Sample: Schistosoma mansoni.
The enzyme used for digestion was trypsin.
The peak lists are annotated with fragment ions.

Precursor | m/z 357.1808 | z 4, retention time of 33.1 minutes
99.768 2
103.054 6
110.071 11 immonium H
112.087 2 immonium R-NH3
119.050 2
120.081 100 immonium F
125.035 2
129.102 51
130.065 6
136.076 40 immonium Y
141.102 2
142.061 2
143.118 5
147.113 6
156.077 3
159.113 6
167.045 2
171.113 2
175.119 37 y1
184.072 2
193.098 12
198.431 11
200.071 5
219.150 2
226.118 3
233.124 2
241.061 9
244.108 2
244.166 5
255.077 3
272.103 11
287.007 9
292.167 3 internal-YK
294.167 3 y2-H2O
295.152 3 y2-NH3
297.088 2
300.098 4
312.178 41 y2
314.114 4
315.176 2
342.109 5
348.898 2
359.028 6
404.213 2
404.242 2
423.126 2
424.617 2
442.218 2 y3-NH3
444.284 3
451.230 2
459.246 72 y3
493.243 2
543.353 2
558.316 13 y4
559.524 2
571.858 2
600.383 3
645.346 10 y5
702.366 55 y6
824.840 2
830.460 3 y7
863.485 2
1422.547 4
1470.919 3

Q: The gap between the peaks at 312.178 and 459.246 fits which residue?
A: Spacing 147.068 -> phenylalanine (F), residue mass 147.068.

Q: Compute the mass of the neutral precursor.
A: The expression (m/z − 1.00728) × 4 evaluates to 1424.694 Da.

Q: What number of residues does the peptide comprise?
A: 12 residues long.

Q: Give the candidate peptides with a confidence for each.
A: NNFGYKGSVFHR
Estimated confidence: 0.99

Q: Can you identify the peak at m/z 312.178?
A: At m/z 312.178: y2, corresponding to the last 2 residues (HR), charge 1+.

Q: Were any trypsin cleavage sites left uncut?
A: The count is 1, after K6.